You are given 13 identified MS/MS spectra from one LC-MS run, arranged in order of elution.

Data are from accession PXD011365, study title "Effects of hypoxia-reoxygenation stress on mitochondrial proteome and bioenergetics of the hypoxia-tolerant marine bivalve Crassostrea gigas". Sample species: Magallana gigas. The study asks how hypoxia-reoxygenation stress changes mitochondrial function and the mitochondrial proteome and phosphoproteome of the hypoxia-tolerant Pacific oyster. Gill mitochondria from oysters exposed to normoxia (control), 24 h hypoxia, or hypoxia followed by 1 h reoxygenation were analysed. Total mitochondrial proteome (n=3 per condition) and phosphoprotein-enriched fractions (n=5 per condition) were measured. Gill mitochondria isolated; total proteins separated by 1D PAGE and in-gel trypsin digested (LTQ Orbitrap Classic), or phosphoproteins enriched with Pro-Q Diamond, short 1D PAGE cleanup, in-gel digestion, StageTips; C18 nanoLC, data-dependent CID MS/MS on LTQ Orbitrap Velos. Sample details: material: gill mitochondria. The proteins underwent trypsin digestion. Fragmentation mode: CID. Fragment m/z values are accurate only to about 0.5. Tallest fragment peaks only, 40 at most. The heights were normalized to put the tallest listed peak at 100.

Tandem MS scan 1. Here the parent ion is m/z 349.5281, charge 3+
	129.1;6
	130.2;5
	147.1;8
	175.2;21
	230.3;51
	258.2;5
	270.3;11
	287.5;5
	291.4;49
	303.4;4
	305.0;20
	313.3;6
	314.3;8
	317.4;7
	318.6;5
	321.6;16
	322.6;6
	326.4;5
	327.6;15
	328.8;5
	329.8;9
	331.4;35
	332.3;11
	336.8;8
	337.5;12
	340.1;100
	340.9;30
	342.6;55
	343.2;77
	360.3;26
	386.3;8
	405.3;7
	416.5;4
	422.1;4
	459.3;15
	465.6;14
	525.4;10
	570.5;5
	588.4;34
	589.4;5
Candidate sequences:
- RTQSDVGKR (0.99)
Calculated monoisotopic mass: 1045.5629 Da
Ions assigned: y1 = 175.2; y4^2+ or a2 = 230.3; b2 = 258.2; y6^2+ = 331.4; y3 = 360.3; b3 = 386.3; y4 = 459.3; b5 = 588.4; b5 M+1 = 589.4

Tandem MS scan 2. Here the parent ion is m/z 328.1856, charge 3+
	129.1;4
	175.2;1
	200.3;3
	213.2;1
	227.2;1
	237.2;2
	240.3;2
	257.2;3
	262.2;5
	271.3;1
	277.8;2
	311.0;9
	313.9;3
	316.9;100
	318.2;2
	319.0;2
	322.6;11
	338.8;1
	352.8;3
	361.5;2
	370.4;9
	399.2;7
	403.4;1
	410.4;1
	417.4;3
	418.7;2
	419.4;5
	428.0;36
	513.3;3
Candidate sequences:
- KDLINHSR (0.99)
Calculated monoisotopic mass: 981.5356 Da
Ions assigned: y3^2+ = 200.3; y4^2+ = 257.2; y2 = 262.2; y5^2+ = 313.9; parent-H2O^3+ = 322.6; y6^2+ = 370.4; y3 = 399.2; y7^2+ = 428.0; y4 = 513.3

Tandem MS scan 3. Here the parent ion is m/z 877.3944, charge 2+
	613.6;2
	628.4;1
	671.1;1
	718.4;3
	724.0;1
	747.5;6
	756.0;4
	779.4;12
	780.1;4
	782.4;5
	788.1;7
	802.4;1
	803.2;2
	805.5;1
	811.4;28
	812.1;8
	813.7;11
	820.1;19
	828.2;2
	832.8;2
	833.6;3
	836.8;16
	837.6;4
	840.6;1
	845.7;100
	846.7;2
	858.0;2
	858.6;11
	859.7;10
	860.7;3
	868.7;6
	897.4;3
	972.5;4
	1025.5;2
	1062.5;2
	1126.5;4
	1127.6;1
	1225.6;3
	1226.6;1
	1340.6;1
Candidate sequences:
- DQGLDVTKDNM(ox)AM(ox)QR (0.99)
Calculated monoisotopic mass: 1752.7771 Da
Ions assigned: y10^2+ = 613.6; b6 = 628.4; y12-H2O^2+ = 718.4; y13^2+ = 756.0; y6 = 782.4; y14^2+ = 820.1; y7 = 897.4; b9 = 972.5; y8 = 1025.5; y9 = 1126.5; y9 M+1 = 1127.6; y10 = 1225.6; y10 M+1 = 1226.6

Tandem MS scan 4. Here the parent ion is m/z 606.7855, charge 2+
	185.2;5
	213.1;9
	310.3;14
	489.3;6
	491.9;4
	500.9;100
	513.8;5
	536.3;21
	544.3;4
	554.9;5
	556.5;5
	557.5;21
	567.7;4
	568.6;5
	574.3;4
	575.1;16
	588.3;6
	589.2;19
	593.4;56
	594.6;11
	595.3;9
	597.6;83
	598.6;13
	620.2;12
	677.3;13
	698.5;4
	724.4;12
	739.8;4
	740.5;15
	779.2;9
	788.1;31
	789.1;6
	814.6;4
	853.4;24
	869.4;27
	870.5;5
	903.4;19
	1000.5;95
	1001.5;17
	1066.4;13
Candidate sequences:
- VLM(ox)EMGPEYK (0.85)
- VLMEM(ox)GPEYK (0.15)
Same sequence; the site is what is uncertain.
Calculated monoisotopic mass: 1211.5566 Da
Ions assigned under the best match: a2 = 185.2; b2 = 213.1; y2 = 310.3; b4 = 489.3; y8-H2O^2+ = 491.9; y8^2+ = 500.9; y4 = 536.3; y9^2+ = 557.5; y5 = 593.4; parent-H2O^2+ = 597.6; b5 = 620.2; b6 = 677.3; y6 = 724.4; y7 = 853.4; b8 = 903.4; y8 = 1000.5; y8 M+1 = 1001.5; b9 = 1066.4

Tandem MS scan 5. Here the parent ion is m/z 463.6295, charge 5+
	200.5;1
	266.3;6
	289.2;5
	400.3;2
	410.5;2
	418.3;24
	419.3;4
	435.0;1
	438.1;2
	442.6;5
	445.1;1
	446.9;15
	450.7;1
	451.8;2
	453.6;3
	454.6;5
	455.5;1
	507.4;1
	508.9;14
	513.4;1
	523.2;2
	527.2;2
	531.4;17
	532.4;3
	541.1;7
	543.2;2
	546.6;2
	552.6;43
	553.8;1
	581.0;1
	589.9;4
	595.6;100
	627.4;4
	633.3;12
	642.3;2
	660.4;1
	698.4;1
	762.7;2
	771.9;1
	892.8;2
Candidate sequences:
- LKYPLHENERENMEIENR (0.90)
Calculated monoisotopic mass: 2313.1172 Da
Ions assigned: y4^2+ = 266.3; y2 = 289.2; y3-H2O = 400.3; y3 = 418.3; y3 M+1 = 419.3; y7^2+ = 453.6; b12^3+ = 508.9; y4 = 531.4; y4 M+1 = 532.4; b13^3+ = 552.6; b14^3+ or y9^2+ = 595.6; b15^3+ = 633.3; y5-H2O = 642.3

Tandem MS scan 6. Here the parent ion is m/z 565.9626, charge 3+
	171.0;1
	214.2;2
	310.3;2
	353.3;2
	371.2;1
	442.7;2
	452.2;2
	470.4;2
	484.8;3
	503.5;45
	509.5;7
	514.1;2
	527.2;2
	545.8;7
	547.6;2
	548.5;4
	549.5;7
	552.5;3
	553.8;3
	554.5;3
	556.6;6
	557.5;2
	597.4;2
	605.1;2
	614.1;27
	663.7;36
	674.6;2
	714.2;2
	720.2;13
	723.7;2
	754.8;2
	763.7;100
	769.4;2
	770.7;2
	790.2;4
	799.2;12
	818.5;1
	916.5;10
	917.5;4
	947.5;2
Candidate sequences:
- VASLVEEVQSAHDRR (0.99)
Calculated monoisotopic mass: 1694.8700 Da
Ions assigned: b4-H2O = 353.3; b5-H2O = 452.2; b5 = 470.4; y8^2+ = 484.8; y13-H2O^3+ = 503.5; y13^3+ = 509.5; b11-H2O^2+ = 548.5; y9^2+ = 549.5; y10^2+ = 614.1; y11^2+ = 663.7; y12^2+ = 720.2; y13^2+ = 763.7; y14^2+ = 799.2

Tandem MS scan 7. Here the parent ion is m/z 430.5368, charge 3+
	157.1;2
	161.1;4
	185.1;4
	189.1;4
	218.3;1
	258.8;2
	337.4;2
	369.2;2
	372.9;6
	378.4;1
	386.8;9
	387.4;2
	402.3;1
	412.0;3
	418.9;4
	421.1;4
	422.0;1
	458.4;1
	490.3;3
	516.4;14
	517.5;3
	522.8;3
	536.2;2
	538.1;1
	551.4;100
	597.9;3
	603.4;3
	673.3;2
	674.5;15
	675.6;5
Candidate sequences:
- GMGGAMDLVSSHK (0.90)
Calculated monoisotopic mass: 1288.5904 Da
Ions assigned: a2 = 161.1; b2 = 189.1; y10^2+ = 522.8; y11^2+ = 551.4

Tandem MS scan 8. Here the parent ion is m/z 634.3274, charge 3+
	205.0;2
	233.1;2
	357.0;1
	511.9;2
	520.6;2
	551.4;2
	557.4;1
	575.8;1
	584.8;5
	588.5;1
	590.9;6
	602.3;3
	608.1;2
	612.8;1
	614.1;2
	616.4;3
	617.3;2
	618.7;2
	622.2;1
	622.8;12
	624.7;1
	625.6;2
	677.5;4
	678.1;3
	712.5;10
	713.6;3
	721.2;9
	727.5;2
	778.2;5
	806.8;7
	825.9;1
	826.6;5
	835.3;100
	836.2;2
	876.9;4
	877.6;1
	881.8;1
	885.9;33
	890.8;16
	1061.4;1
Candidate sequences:
- MTGGNSWQQAKPVEIVR (0.99)
Calculated monoisotopic mass: 1899.9625 Da
Ions assigned: b2 = 233.1; y16^3+ = 590.9; y11^2+ = 677.5; y6 = 712.5; y6 M+1 = 713.6; y12^2+ = 721.2; y13^2+ = 778.2; y14^2+ = 806.8; y15^2+ = 835.3; y16^2+ = 885.9; b10 = 1061.4

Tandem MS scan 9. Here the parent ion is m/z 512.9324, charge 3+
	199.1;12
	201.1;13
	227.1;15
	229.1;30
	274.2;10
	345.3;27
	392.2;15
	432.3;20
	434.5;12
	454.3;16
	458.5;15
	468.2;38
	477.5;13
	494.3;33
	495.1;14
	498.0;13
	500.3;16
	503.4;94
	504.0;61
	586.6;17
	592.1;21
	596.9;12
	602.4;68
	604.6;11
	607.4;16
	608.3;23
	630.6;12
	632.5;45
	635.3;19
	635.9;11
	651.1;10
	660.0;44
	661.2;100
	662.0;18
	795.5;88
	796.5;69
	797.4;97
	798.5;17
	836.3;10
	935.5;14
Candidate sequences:
- SMM(ox)GGKDLVSGLAVR (0.95)
Calculated monoisotopic mass: 1535.7800 Da
Ions assigned: b2-H2O = 201.1; y2 = 274.2; y3 = 345.3; y4 = 458.5; b9^2+ = 468.2; y12^2+ = 586.6; b12^2+ = 596.9; y6 = 602.4; b6 = 608.3; b13^2+ = 632.5; y13-H2O^2+ = 651.1; y13^2+ = 660.0; b8 = 836.3; b9 = 935.5

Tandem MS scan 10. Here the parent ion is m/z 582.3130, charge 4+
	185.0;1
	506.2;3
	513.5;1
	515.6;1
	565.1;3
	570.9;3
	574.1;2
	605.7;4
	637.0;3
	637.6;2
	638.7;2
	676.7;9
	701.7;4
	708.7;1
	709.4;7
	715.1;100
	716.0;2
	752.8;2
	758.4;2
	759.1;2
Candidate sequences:
- ALDNVKGLNEDQNTGIEIVRK (0.90)
Calculated monoisotopic mass: 2325.2288 Da
Ions assigned: y13^3+ = 506.2; y16^3+ = 605.7; y11^2+ = 637.0; y17^3+ = 638.7; y18^3+ = 676.7; y12^2+ = 701.7; y19^3+ = 715.1; y20^3+ = 752.8; y13^2+ = 758.4

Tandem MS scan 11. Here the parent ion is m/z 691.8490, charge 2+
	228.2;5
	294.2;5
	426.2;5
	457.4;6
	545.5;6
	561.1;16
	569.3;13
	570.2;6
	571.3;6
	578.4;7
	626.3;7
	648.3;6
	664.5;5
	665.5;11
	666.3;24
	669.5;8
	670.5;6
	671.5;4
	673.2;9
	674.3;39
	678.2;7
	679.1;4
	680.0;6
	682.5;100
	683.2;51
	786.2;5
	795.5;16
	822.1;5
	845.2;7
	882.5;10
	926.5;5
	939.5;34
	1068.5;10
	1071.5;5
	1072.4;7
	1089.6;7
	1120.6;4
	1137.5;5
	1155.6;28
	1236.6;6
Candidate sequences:
- LNSEGSLPQYFK (0.99)
Calculated monoisotopic mass: 1381.6878 Da
Ions assigned: b2 = 228.2; y2 = 294.2; b4-H2O = 426.2; y3 = 457.4; y10-H2O^2+ = 569.3; y10^2+ = 578.4; y11-H2O^2+ = 626.3; y5-H2O = 664.5; y5-NH3 = 665.5; y5 = 682.5; y6 = 795.5; y7 = 882.5; b9 = 926.5; y8 = 939.5; y9 = 1068.5; b10-H2O = 1071.5; b10 = 1089.6; y10-H2O = 1137.5; y10 = 1155.6; b11 = 1236.6

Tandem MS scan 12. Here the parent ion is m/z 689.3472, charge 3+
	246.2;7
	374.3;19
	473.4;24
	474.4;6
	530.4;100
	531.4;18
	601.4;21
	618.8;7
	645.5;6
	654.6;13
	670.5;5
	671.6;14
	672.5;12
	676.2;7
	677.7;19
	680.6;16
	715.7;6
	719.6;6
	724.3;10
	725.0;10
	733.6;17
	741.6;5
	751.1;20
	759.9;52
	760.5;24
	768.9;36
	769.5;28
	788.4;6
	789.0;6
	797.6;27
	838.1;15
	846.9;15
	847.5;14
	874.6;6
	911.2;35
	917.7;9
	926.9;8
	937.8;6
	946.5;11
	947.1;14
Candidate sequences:
- TIDNKYWSLDAASAGVQAR (0.99)
Calculated monoisotopic mass: 2065.0229 Da
Ions assigned: y2 = 246.2; y3 = 374.3; y4 = 473.4; y4 M+1 = 474.4; y5 = 530.4; y5 M+1 = 531.4; y6 = 601.4; b10^2+ = 618.8; b11-H2O^2+ = 645.5; b11^2+ = 654.6; y7-H2O = 670.5; b13^2+ = 733.6; y8-H2O = 741.6; b14-H2O^2+ = 759.9; b14^2+ = 768.9; b15^2+ = 797.6; b16-H2O^2+ = 838.1; b16^2+ = 846.9; b17^2+ = 911.2; y17-H2O^2+ = 917.7; y17^2+ = 926.9; b18^2+ = 946.5

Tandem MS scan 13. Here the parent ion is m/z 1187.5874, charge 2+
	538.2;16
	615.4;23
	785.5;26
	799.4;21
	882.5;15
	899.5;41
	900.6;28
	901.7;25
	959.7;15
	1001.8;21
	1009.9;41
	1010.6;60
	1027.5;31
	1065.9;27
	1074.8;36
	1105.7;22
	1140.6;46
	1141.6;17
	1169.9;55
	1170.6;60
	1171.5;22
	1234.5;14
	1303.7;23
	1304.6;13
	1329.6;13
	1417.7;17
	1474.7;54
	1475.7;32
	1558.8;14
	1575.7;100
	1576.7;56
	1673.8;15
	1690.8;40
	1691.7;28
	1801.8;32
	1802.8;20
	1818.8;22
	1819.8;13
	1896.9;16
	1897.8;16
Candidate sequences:
- LLETVQDTGNYLQNGLHEMAK (0.99)
Calculated monoisotopic mass: 2373.1635 Da; Protein: (S)-3-amino-2-methylpropionate transaminase (CGI_10025808, K1QXS3)
Ions assigned: b5-H2O = 538.2; y5 = 615.4; y7 = 785.5; b7 = 799.4; b8-H2O or y8-NH3 = 882.5; y8 = 899.5; y17^2+ = 959.7; y18^2+ = 1009.9; y9 = 1027.5; y19^2+ = 1074.8; b20-H2O^2+ = 1105.7; y10 = 1140.6; y10 M+1 = 1141.6; b11 = 1234.5; y11 = 1303.7; y11 M+1 = 1304.6; b12-H2O = 1329.6; y12 = 1417.7; y13 = 1474.7; y14-NH3 = 1558.8; y14 = 1575.7; y14 M+1 = 1576.7; y15-NH3 = 1673.8; y15 = 1690.8; y15 M+1 = 1691.7; y16-NH3 = 1801.8; y16-NH3 M+1 = 1802.8; y16 = 1818.8; y16 M+1 = 1819.8; b17 = 1896.9; b17 M+1 = 1897.8